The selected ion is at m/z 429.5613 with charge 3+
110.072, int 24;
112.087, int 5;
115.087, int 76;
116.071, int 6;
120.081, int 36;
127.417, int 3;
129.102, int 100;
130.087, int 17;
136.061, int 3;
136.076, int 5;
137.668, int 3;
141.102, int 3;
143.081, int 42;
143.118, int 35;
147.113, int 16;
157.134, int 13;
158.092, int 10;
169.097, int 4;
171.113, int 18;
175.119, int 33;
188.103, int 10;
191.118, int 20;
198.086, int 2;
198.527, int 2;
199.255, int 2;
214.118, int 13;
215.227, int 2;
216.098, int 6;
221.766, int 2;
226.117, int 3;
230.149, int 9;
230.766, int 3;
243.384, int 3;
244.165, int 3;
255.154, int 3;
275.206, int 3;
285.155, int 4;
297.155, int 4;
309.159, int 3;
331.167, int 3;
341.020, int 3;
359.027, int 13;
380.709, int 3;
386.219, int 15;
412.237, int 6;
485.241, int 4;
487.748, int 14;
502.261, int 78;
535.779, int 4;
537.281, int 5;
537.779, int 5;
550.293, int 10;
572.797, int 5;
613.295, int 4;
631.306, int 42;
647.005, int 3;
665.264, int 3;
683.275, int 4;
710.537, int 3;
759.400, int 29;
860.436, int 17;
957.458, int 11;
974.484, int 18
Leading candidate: AAAVNTKEPTER (0.99)
PTMs: none | Bonds covered: 8 of 11 | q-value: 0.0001 | From protein: Mitochondrial-processing peptidase subunit alpha (mpp, P23955) | Taxon: Neurospora crassa | Measured neutral mass: 1285.662 Da
Assigned peaks: y1 = 175.119, y4 = 502.261, y5 = 631.306, y6 = 759.400, y7 = 860.436, y8 = 974.484, y8++ = 487.748, y9++ = 537.281, y10++ = 572.797, b2 = 143.081, b3 = 214.118, y1-NH3 = 158.092, y4-NH3 = 485.241, y5-H2O = 613.295, y8-NH3 = 957.458, a2 = 115.087, AV-CO internal = 143.118, AV internal = 171.113, NT-CO internal = 188.103, NT-H2O internal = 198.086, NT internal = 216.098, TK internal = 230.149, AVN internal = 285.155, Imm-R-NH3 = 112.087, y9++ iso1 = 537.779

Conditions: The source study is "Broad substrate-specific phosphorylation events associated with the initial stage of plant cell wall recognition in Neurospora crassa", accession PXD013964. Sample: Neurospora crassa. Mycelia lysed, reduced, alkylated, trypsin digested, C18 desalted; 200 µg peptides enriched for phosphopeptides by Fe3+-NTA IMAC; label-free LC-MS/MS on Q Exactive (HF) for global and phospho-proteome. The sample: strain: FGSC 2489; genotype: wild type; medium: Vogel's salts, pre-grown on 2% sucrose; treatment: glucomannodextrins; dose: 2 mM; time: 2 minute. The protease here was trypsin.